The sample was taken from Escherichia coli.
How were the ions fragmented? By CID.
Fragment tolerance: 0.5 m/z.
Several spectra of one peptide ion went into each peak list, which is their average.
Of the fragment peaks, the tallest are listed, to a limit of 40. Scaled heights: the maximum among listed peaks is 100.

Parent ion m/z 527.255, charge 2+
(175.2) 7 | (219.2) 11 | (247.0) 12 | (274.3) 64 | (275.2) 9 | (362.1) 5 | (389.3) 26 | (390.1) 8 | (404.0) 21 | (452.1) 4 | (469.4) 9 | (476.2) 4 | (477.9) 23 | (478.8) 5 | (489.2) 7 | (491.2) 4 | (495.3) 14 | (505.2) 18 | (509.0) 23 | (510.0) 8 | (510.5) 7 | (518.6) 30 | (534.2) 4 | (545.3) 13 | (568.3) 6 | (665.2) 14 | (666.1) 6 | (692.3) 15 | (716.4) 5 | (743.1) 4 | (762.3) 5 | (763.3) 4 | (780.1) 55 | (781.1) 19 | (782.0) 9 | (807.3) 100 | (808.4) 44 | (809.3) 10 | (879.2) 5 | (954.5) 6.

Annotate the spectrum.
y1 +R = 175.2, y2 +V = 274.3, y3 +D = 389.3, y5 +GV = 545.3, y6 +M[+15.9949] = 692.3, y7 +D = 807.3, y7(2+) = 404.0, y8 +F = 954.5, y8(2+) = 477.9, b2 +VF = 247.0, b3 +D = 362.1, b4 +M[+15.9949] = 509.0, b6 +GV = 665.2, b7 +D = 780.1, b8 +V = 879.2, b4-H2O = 491.2, b7-H2O = 762.3, a2 = 219.2, parent-H2O(2+) = 518.6, y3+i = 390.1, b4+i = 510.0, b6+i = 666.1, b7+i = 781.1, y7+i = 808.4

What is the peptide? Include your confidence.
VFDM[+15.9949]GVDVR (confidence 0.99)

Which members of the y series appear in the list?
y1, y2, y3, y5, y6, y7 and y8.

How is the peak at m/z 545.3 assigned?
The peak at m/z 545.3 is y5: the last 5 residues (GVDVR), charge 1+.

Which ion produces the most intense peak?
Peak m/z 807.3 -> y7: the last 7 residues (DMGVDVR), charge 1+.

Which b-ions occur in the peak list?
b2, b3, b4, b6, b7 and b8.